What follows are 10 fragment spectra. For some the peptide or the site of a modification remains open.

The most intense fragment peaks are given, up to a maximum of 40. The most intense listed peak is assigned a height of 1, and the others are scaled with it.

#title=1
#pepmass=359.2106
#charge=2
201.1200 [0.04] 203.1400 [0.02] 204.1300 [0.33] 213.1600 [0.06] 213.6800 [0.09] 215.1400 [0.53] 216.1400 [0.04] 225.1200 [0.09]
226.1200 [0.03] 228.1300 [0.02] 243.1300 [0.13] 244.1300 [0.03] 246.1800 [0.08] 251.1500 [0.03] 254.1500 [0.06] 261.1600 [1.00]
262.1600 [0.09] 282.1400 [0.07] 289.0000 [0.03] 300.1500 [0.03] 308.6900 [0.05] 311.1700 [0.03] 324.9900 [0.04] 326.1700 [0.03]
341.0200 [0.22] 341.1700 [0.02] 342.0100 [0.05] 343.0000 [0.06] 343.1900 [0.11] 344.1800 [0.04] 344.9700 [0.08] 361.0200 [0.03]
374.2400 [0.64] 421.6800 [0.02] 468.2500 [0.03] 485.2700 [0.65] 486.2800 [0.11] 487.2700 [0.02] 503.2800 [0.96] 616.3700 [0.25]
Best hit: TLELGGK (probable, 95%)
Cleavages seen: 4 of 6
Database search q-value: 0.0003
Specificity: one end was not made by the enzyme
Peaks accounted for:
y(3)	261.1600
y(5)	503.2800
y(5)-H2O	485.2700
y(4)	374.2400
b(2)	215.1400
y(6)	616.3700
y(6)^2	308.6900
b(3)	344.1800
y(3)-NH3	244.1300
b(3)-H2O	326.1700

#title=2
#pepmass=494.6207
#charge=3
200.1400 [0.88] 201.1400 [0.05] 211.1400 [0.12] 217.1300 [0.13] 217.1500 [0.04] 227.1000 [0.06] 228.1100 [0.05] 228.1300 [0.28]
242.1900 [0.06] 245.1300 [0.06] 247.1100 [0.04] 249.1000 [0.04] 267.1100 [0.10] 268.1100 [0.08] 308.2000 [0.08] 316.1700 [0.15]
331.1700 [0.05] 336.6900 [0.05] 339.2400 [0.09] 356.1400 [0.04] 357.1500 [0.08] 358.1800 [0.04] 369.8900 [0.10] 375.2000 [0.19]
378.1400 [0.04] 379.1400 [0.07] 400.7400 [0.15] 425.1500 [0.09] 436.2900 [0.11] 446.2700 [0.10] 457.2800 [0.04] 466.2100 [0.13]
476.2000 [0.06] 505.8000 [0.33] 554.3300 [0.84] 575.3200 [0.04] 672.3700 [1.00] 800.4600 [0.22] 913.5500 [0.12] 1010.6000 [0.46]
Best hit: NLFPPLKPETVAR (secure, 99%)
Cleavages seen: 8 of 12
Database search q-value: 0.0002
Source protein: Dehydrogenase/reductase 3 (Dhrs3, A0ABZ3NNF2)
Specificity: one end was not made by the enzyme
Peaks accounted for:
y(6)	672.3700
a(2)	200.1400
y(10)^2	554.3300
y(9)	1010.6000
y(9)^2	505.8000
b(2)	228.1300
y(7)	800.4600
b(3)	375.2000
y(7)^2	400.7400
y(8)	913.5500
int(PPLK)	436.2900
y(4)	446.2700
y(10)^3	369.8900
int(PLK)	339.2400
int(FP)	245.1300
y(6)^2	336.6900
y(8)^2	457.2800
y(5)	575.3200
b(3)-NH3	358.1800

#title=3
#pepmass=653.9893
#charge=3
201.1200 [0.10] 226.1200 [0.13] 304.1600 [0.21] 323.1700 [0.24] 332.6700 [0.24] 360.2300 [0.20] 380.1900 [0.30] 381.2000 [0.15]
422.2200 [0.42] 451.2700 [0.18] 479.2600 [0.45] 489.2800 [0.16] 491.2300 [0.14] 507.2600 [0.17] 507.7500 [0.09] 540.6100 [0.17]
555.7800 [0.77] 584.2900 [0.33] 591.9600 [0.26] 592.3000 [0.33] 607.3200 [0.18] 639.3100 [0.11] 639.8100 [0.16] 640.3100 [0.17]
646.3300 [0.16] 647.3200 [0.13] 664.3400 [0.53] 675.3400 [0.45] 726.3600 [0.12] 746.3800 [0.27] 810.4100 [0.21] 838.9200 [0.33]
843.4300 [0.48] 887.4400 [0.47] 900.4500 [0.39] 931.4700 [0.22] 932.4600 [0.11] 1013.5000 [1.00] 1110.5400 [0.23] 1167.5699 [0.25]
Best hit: GEPGPAGVQGPP[Oxidation]GPAGEEGKR (probable, 90%)
Cleavages seen: 13 of 20
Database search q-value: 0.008
Source protein: Collagen alpha-1(I) chain (Col1a1, P02454)
Peaks accounted for:
y(10)	1013.5000
y(11)^2	555.7800
y(8)	843.4300
y(19)^2	887.4400
int(PGPAGV)	479.2600
y(6)	675.3400
y(8)^2	422.2200
y(9)	900.4500
y(12)^2	584.2900
y(18)^2	838.9200
int(PGPAG)	380.1900
y(7)	746.3800
y(12)	1167.5699
int(PGPA)	323.1700
y(11)	1110.5400
y(17)^2	810.4100
y(3)	360.2300
y(13)-NH3^2 M+1	640.3100
y(10)^2	507.2600
y(13)-NH3^2	639.8100
y(4)	489.2800
b(6)-H2O	491.2300
int(GPA)	226.1200
b(8)-H2O	647.3200
y(15)^2	726.3600
y(13)-H2O^2	639.3100

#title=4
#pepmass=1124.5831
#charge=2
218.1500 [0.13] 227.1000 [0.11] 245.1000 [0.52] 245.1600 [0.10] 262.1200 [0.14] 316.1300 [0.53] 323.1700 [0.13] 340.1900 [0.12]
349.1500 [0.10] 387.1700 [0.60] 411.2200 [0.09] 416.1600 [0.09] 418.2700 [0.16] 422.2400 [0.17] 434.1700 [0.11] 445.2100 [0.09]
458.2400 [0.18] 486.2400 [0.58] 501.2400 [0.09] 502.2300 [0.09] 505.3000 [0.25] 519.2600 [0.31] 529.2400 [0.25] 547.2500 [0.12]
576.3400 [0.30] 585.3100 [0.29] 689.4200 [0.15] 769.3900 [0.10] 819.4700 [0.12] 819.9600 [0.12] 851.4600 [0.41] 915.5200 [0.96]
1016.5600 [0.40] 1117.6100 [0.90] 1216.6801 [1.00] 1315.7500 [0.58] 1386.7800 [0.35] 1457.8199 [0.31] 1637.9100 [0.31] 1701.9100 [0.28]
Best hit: GIGN[Deamidated]GFPM[Oxidation]AAVVTTPEIASSLAK (favoured, 80%); or GIGN[Deamidated]GFP[Oxidation]MAAVVTTPEIASSLAK (outside chance, 10%)
Source protein: Alanine--glyoxylate aminotransferase 2, mitochondrial (Agxt2, Q64565)
Peaks accounted for (best match):
y(12)	1216.6801
y(9)	915.5200
y(11)	1117.6100
int(PM[Oxidation]AA)	387.1700
y(13)	1315.7500
int(PM[Oxidation]AAV)	486.2400
y(17)^2	851.4600
y(10)	1016.5600
y(14)	1386.7800
y(15)	1457.8199
a(6)	519.2600
y(17)-CH4SO	1637.9100
y(6)	576.3400
int(PM[Oxidation]AAVV)	585.3100
y(17)	1701.9100
y(5)	505.3000
b(6)-H2O	529.2400
y(4)	418.2700
y(7)	689.4200
y(2)	218.1500
int(PEI)	340.1900
b(6)	547.2500

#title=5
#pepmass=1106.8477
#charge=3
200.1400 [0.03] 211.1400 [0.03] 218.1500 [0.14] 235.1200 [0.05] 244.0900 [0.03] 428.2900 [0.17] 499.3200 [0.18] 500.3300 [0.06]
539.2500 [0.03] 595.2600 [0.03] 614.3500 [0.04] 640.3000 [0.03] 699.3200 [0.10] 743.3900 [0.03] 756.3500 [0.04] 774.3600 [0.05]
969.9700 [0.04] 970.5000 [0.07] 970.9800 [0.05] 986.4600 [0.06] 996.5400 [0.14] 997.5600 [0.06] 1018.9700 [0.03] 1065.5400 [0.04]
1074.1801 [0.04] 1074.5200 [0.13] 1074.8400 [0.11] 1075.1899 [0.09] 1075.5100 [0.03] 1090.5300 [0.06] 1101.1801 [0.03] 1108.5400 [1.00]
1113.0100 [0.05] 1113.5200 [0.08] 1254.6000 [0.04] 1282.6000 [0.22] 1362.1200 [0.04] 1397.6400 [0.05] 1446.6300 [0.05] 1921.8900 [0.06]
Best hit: GENEETLGRPAQPPSAGETPHS[Phospho]PGVEDAPIAK (probable, 90%)
Cleavages seen: 9 of 31
Source protein: LIM domain and actin-binding protein 1 (Lima1, F1LR10)
Peaks accounted for:
b(12)	1282.6000
y(5)	499.3200
y(4)	428.2900
y(10)	996.5400
y(2)	218.1500
precursor-H3PO4^3 M+1	1074.5200
y(13)^2	699.3200
b(22)-H3PO4^2 M+1	1113.5200
b(19)	1921.8900
b(9)	986.4600
y(13)	1397.6400
b(22)-H3PO4^2	1113.0100
y(11)-H3PO4	1065.5400
precursor-H3PO4^3	1074.1801
y(20)-H3PO4^2	969.9700
a(12)	1254.6000
y(6)	614.3500
precursor-NH3^3	1101.1801
y(20)^2	1018.9700
y(7)	743.3900
y(2)-H2O	200.1400

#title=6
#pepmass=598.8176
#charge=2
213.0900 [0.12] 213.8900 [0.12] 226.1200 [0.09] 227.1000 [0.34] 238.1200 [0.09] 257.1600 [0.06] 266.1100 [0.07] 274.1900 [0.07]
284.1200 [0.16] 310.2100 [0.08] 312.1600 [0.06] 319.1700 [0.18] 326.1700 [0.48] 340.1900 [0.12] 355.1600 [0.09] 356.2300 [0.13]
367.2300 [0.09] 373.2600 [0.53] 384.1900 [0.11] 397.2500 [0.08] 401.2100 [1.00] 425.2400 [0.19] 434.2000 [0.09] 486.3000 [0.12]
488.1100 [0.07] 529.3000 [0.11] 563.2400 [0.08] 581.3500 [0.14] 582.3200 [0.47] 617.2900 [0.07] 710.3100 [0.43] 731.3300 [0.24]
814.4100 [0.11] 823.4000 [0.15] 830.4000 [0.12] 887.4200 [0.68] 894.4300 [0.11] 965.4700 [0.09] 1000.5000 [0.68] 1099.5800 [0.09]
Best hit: PVIGVNTDPER (secure, 99%)
Cleavages seen: 7 of 10
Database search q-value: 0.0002
Source protein: NAD kinase 2, mitochondrial (Nadk2, Q1HCL7)
Peaks accounted for:
y(3)	401.2100
y(9)	1000.5000
y(8)	887.4200
y(6)	731.3300
y(7)	830.4000
y(3)-NH3	384.1900
y(10)	1099.5800
b(4)	367.2300
b(3)	310.2100
y(5)	617.2900

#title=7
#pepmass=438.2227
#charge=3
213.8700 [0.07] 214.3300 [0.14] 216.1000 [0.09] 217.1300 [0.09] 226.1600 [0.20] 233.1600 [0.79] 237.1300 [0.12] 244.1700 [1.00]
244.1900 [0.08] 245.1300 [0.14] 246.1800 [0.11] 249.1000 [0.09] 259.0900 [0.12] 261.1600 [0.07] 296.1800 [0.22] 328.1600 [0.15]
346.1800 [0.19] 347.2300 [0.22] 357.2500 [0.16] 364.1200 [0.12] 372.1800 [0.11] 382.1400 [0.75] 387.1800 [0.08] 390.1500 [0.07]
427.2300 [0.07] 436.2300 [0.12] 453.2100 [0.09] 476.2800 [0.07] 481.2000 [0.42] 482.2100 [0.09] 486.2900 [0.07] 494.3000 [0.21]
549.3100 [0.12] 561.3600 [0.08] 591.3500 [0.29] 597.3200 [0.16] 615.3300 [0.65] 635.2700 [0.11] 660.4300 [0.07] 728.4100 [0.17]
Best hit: DEHVPGSPFTVK (secure, 99%)
Cleavages seen: 7 of 11
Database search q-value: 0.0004
Source protein: Filamin B (Flnb, A0A0G2JXT8)
Specificity: one end was not made by the enzyme
Peaks accounted for:
b(3)	382.1400
b(4)	481.2000
y(5)	591.3500
y(5)^2	296.1800
y(3)	347.2300
y(4)	494.3000
b(3)-H2O	364.1200
y(2)	246.1800
b(6)	635.2700
a(4)	453.2100
y(4)-H2O	476.2800

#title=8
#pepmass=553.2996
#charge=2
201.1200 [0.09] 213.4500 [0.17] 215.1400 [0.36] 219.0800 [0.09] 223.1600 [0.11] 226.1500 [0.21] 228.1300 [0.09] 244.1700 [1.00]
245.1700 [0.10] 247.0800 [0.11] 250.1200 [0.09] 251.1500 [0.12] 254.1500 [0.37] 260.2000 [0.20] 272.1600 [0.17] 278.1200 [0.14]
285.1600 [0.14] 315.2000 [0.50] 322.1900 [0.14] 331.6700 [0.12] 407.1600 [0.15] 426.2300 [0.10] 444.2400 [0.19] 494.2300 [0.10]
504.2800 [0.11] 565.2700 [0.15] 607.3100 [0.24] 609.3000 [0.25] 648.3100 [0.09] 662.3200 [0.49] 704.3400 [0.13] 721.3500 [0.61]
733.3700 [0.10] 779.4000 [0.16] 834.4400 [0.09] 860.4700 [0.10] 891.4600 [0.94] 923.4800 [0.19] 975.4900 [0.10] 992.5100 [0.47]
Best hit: LTGLNYEAPK (secure, 99%)
Cleavages seen: 8 of 9
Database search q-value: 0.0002
Source protein: Sterol-4-alpha-carboxylate 3-dehydrogenase, decarboxylating (Nsdhl, Q5PPL3)
Specificity: one end was not made by the enzyme
Peaks accounted for:
y(2)	244.1700
y(8)	891.4600
y(6)	721.3500
y(3)	315.2000
y(9)	992.5100
b(3)-H2O	254.1500
b(2)	215.1400
y(5)	607.3100
y(4)	444.2400
b(3)	272.1600
int(NYE)	407.1600
y(4)-H2O	426.2300
y(9)-NH3	975.4900
y(7)	834.4400

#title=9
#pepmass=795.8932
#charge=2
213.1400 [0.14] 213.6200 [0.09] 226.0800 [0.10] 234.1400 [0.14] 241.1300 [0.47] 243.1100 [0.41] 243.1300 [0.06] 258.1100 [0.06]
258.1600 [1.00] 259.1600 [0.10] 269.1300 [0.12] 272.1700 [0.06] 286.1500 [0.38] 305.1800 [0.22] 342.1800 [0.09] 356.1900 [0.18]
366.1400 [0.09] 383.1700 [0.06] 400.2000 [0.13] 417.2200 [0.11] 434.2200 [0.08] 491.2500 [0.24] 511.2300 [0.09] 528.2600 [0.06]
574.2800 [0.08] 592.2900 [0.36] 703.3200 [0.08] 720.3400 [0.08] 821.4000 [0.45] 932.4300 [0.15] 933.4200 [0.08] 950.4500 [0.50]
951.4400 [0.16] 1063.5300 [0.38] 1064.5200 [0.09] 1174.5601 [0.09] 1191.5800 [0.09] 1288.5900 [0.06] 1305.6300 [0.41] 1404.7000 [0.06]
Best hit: WVNQLETQTGEASK (secure, 99%)
Cleavages seen: 11 of 13
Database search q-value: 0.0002
Source protein: IQ motif containing GTPase activating protein 2 (Iqgap2, A0A8I6AM38)
Specificity: one end was not made by the enzyme
Peaks accounted for:
a(2)	258.1600
y(9)	950.4500
y(8)	821.4000
y(12)	1305.6300
int(NQ)	243.1100
y(10)	1063.5300
b(2)	286.1500
y(6)	592.2900
y(5)	491.2500
y(3)	305.1800
int(NQL)	356.1900
y(9)-H2O	932.4300
b(3)	400.2000
y(11)-NH3	1174.5601
int(VNQ)	342.1800
b(4)-NH3	511.2300
y(11)	1191.5800
y(4)	434.2200
y(7)-NH3	703.3200
y(7)	720.3400
y(9)-NH3	933.4200
y(6)-H2O	574.2800
b(4)	528.2600
y(12)-NH3	1288.5900
y(13)	1404.7000
b(3)-NH3	383.1700
int(GEA)	258.1100

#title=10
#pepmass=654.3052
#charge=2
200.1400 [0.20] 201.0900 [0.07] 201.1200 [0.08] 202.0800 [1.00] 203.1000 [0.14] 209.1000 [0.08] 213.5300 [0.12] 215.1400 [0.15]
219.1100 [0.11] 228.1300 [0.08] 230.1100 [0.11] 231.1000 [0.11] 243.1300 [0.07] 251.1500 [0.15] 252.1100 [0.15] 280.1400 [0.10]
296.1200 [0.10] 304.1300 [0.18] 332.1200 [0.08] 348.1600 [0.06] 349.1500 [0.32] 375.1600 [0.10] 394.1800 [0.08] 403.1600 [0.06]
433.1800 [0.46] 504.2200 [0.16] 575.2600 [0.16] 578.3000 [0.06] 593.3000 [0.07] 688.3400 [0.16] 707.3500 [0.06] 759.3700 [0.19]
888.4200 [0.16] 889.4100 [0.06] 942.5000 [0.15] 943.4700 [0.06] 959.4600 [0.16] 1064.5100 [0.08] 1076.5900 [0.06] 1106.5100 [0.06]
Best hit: SNFAEALAAHNY (secure, 99%)
Cleavages seen: 9 of 11
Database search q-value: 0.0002
Source protein: Protein disulfide-isomerase (P4hb, P04785)
Specificity: one end was not made by the enzyme
Peaks accounted for:
b(2)	202.0800
y(3)	433.1800
b(3)	349.1500
y(7)	759.3700
y(8)	888.4200
y(5)	575.2600
y(4)	504.2200
y(6)	688.3400
y(9)	959.4600
int(HN)	252.1100
y(2)	296.1200
int(AAH)	280.1400
b(3)-NH3	332.1200
int(AAHN)	394.1800
y(10)	1106.5100
b(4)-NH3	403.1600

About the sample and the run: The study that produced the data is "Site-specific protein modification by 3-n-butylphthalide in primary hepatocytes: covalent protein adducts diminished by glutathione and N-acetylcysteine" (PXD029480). Sample species: Rattus norvegicus. Primary rat hepatocyte proteins digested and analysed by LC-MS/MS on a Q Exactive HF-X to identify 3-OH-NBP-modified Cys, Lys and Ser sites. The protease here was trypsin. The peptides were measured on Q Exactive HF-X.